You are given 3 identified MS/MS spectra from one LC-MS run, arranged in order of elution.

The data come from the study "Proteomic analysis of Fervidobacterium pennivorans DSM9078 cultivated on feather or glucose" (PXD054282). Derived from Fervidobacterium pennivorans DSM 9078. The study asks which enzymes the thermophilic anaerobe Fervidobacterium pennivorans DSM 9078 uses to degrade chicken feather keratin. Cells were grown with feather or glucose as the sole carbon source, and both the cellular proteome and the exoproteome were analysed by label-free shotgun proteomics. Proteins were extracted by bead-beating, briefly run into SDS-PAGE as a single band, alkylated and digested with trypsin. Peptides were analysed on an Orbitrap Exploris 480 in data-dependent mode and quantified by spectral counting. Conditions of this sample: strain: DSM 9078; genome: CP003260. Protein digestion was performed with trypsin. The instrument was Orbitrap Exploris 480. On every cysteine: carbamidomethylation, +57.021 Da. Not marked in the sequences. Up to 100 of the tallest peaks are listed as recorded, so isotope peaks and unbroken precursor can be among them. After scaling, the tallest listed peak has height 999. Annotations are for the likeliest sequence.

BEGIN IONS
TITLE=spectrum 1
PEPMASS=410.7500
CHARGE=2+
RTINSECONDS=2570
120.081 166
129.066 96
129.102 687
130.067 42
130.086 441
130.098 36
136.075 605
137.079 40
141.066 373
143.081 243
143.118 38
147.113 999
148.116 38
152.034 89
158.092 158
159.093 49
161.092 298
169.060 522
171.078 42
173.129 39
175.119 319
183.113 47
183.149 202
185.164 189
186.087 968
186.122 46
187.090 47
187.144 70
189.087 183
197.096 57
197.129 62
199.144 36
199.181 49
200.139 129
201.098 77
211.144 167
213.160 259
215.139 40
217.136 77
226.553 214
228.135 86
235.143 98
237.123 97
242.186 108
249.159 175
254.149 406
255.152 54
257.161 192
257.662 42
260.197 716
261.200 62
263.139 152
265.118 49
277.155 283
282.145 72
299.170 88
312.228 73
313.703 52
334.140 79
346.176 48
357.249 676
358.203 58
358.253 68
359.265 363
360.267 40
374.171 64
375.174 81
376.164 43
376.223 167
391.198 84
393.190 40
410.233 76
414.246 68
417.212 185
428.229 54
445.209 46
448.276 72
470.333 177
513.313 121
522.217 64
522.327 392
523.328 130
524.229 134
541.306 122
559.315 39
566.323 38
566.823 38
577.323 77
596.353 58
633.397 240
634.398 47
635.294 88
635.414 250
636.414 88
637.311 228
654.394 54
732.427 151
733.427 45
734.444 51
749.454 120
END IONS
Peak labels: y1 147.113; y2 260.197; y3 359.265; y4 522.327; y5 635.414; y6 749.454; b2 186.087; b3 299.170; y1-H2O 129.102; y1-NH3 130.086; y2-H2O 242.186; y6-NH3 732.427; b2-NH3 169.060; b3-NH3 282.145; b4-NH3 445.209; a2 158.092; int. IYV 376.223; int. NIY 391.198; Y immonium 136.075; Y immonium isotope 137.079; y1 isotope 148.116; b2 isotope 187.090; y2 isotope 261.200; y3 isotope 360.267; y4 isotope 523.328; y5 isotope 636.414; y6-NH3 isotope 733.427
Ranked matches:
1) ANIYVLK | 99%
Explained intensity: 46%
Protein: Elongation factor Tu (tuf, H9UD99)
Position in protein: 311-317
Organism: Fervidobacterium pennivorans
Residues whose order the peaks leave open: none

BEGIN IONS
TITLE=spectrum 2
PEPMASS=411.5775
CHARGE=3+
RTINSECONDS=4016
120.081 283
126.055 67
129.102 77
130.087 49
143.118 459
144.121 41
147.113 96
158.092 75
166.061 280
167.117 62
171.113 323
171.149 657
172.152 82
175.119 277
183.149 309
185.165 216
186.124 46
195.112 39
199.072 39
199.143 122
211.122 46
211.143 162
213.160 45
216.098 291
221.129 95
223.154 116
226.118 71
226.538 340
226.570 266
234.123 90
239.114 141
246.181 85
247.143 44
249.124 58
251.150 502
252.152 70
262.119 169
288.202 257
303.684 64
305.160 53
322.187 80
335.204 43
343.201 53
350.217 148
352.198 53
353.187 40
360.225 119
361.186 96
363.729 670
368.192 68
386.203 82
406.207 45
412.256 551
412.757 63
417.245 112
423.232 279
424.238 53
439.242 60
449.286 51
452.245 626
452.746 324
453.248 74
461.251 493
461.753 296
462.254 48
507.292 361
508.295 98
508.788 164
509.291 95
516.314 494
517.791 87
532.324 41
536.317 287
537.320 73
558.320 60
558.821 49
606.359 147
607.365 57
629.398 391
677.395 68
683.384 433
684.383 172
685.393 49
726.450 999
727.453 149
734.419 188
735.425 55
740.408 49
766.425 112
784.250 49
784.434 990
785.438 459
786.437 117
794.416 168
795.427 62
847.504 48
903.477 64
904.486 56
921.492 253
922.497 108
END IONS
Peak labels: y1 175.119; y2 322.187; y3 423.232; y4 536.317; y5 683.384; y6 784.434; y7 921.492; y7++ 461.251; y8++ 517.791; b2 199.143; b4 449.286; y1-NH3 158.092; y2-NH3 305.160; y3-NH3 406.207; y6-H2O 766.425; y7-H2O 903.477; y7-H2O++ 452.245; y8-H2O++ 508.788; y9-H2O++ 558.320; b5-H2O 532.324; a2 171.149; int. VIH 350.217; int. IHT 352.198; F immonium 120.081; a2 isotope 172.152; y3 isotope 424.238; y7-H2O++ isotope 452.746; y7-H2O++ 2nd isotope 453.248; y7++ isotope 461.753; y7++ 2nd isotope 462.254; y8-H2O++ isotope 509.291; y4 isotope 537.320; y9-H2O++ isotope 558.821; y5 isotope 684.383; y6 isotope 785.438; y6 2nd isotope 786.437; y7-H2O isotope 904.486; y7 isotope 922.497
Ranked matches:
1) VVIHTFLTFR | 99%
Explained intensity: 43%
Protein: Anti-sigma regulatory factor (Ser/Thr protein kinase) (Ferpe_1366, H9UD49)
Position in protein: 21-30
Organism: Fervidobacterium pennivorans
Residues whose order the peaks leave open: none

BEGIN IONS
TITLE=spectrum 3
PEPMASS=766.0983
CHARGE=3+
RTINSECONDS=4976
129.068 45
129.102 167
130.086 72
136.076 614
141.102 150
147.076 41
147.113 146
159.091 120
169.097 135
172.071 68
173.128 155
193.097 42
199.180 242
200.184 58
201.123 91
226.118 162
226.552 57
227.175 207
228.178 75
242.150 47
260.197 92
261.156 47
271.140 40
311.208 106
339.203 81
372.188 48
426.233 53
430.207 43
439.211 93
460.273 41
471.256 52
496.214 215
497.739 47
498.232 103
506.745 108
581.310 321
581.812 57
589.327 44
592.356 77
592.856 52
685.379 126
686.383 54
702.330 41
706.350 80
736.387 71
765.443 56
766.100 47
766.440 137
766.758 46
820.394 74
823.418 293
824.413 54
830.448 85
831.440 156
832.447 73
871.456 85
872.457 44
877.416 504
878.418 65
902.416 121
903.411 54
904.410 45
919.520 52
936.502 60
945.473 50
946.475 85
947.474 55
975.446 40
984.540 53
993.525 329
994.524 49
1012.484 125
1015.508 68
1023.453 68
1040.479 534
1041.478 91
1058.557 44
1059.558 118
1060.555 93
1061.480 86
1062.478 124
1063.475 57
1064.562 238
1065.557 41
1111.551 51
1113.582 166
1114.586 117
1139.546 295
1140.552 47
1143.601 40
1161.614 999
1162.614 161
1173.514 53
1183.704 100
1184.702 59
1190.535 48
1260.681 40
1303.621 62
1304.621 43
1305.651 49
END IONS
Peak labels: y1 147.113; y2 260.197; y11 1183.704; y11++ 592.356; b6 685.379; b7 871.456; b8 984.540; b9 1113.582; y1-H2O 129.102; y1-NH3 130.086; precursor+++ 766.100; W immonium 159.091; y11++ isotope 592.856; b6 isotope 686.383; b7 isotope 872.457; b9 isotope 1114.586; y11 isotope 1184.702
Ranked matches:
1) RFPNAVWLEPGKQALETVLK | 90%
Explained intensity: 14%
Protein: tRNA dimethylallyltransferase (miaA, H9UBJ9)
Position in protein: 273-292
Organism: Fervidobacterium pennivorans
Residues whose order the peaks leave open: R1-V6, P10-V18
Probable co-eluting peptide: SLGNVIDPMEIVNK [z=2] - b2 201.123; y2 261.156; b4 372.188; b5 471.256; y7 830.448; y8 945.473; y9 1058.557